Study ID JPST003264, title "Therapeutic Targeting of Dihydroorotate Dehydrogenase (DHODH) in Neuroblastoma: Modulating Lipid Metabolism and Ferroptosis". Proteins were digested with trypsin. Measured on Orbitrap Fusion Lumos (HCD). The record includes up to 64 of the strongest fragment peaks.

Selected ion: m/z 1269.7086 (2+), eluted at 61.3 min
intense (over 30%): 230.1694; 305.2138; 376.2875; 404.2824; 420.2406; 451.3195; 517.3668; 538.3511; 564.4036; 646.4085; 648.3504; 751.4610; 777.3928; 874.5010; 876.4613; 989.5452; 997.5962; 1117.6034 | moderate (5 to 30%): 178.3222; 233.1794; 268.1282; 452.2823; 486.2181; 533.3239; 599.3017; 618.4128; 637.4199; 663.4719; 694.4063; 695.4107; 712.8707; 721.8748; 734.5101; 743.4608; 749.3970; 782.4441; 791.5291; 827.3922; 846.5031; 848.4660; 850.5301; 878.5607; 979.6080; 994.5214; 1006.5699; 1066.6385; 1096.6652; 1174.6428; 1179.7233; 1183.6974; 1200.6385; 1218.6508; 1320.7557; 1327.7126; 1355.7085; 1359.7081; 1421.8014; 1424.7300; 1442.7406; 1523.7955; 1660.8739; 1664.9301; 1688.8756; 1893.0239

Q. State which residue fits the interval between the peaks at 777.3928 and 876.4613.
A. Here the gap is 99.0685, a match for valine (V) with its residue mass of 99.0684.

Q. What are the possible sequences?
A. [TMTpro]-DLDEVLQTHSVFVNVSK[TMTpro]
Est. probability: 0.99

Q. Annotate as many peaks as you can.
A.
ion	m/z
y1	451.3195
y2	538.3511
y3	637.4199
y4	751.4610
y5	850.5301
y6	997.5962
y7	1096.6652
y8	1183.6974
y9	1320.7557
y10	1421.8014
b1	420.2406
b2	533.3239
b3	648.3504
b4	777.3928
b5	876.4613
b6	989.5452
b7	1117.6034
b8	1218.6508
b9	1355.7085
b10	1442.7406
b10^2	721.8748
b12	1688.8756
b8-H2O	1200.6385
b10-H2O	1424.7300
b10-H2O^2	712.8707
b11-H2O	1523.7955
a4	749.3970
a5	848.4660
a9	1327.7126
a12	1660.8739
whole tag	305.2138

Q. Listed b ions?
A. b1, b2, b3, b4, b5, b6, b7, b8, b9, b10 and b12.